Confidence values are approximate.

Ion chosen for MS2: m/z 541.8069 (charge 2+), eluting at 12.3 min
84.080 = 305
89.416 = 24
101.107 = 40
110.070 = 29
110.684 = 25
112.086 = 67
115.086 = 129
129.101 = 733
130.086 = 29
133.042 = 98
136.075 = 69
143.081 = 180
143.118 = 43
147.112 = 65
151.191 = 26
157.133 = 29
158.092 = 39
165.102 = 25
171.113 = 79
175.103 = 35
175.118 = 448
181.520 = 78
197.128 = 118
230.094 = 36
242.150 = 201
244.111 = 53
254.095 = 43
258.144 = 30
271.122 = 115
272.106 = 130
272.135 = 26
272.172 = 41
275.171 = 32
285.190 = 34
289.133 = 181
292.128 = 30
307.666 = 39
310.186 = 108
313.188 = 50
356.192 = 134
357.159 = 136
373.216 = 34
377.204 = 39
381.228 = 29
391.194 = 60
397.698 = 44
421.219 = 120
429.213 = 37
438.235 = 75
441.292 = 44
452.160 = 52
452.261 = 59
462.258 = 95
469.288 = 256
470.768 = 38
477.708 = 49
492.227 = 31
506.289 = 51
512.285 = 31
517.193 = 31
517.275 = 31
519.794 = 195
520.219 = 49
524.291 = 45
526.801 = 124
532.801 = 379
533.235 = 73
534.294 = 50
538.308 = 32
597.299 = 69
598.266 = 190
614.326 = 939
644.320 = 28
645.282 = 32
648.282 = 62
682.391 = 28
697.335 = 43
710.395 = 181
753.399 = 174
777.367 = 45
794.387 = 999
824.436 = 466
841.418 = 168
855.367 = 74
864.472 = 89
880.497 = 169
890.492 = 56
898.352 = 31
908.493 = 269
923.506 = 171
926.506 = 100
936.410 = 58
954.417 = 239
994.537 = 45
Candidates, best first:
  AAVARPGSPTR - confident
Formula: C45H79N17O14
Explained intensity: 45%
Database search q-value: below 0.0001
Ions assigned: immonium R-NH3 at 112.086; a2 at 115.086; b2 at 143.081; internal AV-CO at 143.118; y1-NH3 at 158.092; internal AV at 171.113; y1 at 175.118; b3 at 242.150; a4 at 285.190; y6++ at 307.666; b4 at 313.188; y3-NH3 at 356.192; y3 at 373.216; y7-NH3++ at 377.204; a5 at 441.292; b5-NH3 at 452.261; y9-NH3++ at 462.258; b5 at 469.288; y9++ at 470.768; y10++ at 506.289; y5 at 517.275; precursor-H2O++ at 532.801; y6-NH3 at 597.299; y6 at 614.326; b8 at 710.395; y7-NH3 at 753.399; y8-NH3 at 824.436; a10 at 880.497; b10-H2O at 890.492; b10 at 908.493; y9-NH3 at 923.506; y10-NH3 at 994.537
Probable co-eluting peptide: KC[+57.0215]PVC[+57.0215]YQK (2+), giving y1 at 147.112; y2 at 275.171; b2 at 289.133; y3 at 438.235; y4 at 598.266; b5 at 645.282; y5 at 697.335; y6 at 794.387; b7 at 936.410; y7 at 954.417

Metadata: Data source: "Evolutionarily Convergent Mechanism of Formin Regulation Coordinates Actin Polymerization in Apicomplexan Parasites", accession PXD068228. Organism: Toxoplasma gondii ME49. Sample details: strain: ME49; extract: in-gel tryptic digest. The peptides result from digestion with trypsin. The mass spectrometer used for acquisition was Orbitrap Eclipse.